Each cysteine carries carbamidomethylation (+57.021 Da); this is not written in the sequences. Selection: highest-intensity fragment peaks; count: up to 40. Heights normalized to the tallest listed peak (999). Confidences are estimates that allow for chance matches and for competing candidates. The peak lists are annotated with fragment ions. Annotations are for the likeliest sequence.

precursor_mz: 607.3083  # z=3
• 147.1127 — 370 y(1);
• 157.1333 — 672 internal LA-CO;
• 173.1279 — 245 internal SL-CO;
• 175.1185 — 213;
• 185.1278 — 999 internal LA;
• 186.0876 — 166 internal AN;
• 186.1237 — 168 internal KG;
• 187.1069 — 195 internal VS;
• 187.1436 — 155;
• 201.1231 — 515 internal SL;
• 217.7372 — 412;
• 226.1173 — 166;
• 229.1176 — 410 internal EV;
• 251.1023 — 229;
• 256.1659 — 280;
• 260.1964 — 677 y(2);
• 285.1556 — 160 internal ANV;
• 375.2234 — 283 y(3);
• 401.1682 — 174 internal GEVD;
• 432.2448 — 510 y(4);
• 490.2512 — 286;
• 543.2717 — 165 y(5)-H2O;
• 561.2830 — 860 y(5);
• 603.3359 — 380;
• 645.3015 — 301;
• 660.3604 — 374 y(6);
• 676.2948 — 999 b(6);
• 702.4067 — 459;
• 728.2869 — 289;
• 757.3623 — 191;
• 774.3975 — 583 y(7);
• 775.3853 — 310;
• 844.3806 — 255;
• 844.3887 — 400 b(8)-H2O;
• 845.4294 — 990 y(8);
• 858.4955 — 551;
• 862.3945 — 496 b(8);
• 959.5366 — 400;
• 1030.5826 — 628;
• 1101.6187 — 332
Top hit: M[+15.9949]KGEVDVSLANVEGDLK
Estimated confidence: very high
Mods: oxidation on M1
Chemical formula: C76H130N20O29S
Theoretical neutral mass: 1818.9033 Da
Intensity explained: 64%
Bond coverage: 10 of 16
Protein match: Neuroblast differentiation-associated protein AHNAK (AHNAK, Q09666)
Location: 3233-3249
Protein's organism: Homo sapiens
Neutral mass: 1818.903 Da
Residues whose order the peaks leave open: M1-D6, V7-S8

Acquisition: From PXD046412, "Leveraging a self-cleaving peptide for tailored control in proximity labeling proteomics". Species of origin: Homo sapiens. Recorded for this sample: material: cells; extract: streptavidin pull-down of biotinylated proteins. Digest: trypsin. Instrument of acquisition: Q Exactive HF. Fragment peaks have been charge-reduced to 1+ wherever their charge could be determined.